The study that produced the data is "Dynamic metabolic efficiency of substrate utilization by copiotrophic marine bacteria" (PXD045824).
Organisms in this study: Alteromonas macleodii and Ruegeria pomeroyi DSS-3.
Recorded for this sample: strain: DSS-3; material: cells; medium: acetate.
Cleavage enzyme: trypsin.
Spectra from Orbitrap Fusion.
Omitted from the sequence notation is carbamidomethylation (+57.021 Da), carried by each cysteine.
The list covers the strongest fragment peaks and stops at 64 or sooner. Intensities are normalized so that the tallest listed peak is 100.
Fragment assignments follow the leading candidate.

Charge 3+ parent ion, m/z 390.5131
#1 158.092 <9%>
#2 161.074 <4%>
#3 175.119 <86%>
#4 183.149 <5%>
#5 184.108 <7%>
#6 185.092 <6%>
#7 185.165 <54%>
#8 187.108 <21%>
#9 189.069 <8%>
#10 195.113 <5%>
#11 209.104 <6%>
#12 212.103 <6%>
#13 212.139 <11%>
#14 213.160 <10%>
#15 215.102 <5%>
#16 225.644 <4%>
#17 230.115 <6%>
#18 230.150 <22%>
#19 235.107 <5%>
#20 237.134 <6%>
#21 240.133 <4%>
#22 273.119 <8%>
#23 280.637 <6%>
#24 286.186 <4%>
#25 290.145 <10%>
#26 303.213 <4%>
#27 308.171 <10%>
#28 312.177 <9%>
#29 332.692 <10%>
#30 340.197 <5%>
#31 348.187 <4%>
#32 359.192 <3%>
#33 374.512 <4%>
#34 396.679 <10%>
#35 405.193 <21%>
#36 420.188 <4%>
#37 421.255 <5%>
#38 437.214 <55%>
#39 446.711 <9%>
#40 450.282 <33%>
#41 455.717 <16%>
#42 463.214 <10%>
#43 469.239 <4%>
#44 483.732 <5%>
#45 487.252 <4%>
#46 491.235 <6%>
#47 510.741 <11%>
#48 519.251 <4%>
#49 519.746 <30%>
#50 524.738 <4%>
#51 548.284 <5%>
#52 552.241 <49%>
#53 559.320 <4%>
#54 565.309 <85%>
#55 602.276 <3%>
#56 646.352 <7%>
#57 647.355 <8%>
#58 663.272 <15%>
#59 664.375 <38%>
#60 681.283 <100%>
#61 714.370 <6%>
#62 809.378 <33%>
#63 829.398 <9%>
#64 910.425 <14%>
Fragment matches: 175.119 is y_1+, 290.145 is y_2+, 437.214 is y_3+, 552.241 is y_4+, 681.283 is y_5+, 809.378 is y_6+, 405.193 is y_6++, 910.425 is y_7+, 455.717 is y_7++, 491.235 is y_8++, 519.746 is y_9++, 189.069 is b_2+, 158.092 is y_1-NH3+, 273.119 is y_2-NH3+, 420.188 is y_3-NH3+, 663.272 is y_5-H2O+, 396.679 is y_6-NH3++, 446.711 is y_7-H2O++, 510.741 is y_9-H2O++, 161.074 is a_2+, 212.103 is internal GAT-H2O, 212.139 is internal TK-H2O, 230.115 is internal GAT, 230.150 is internal TK, 359.192 is internal TKE
Putative peptide: MGATKEDFDR
Match confidence: almost certain, 99%
Next best: nothing close
Mods: none; Theoretical neutral mass: 1168.5183 Da; Mass error: -0.7 ppm; Matched intensity: 56%; Backbone bonds with an ion: 9 of 9; Protein: Glutathione reductase (gor, Q5LTT4); Taxon: Ruegeria pomeroyi; Residues the ladder does not order: none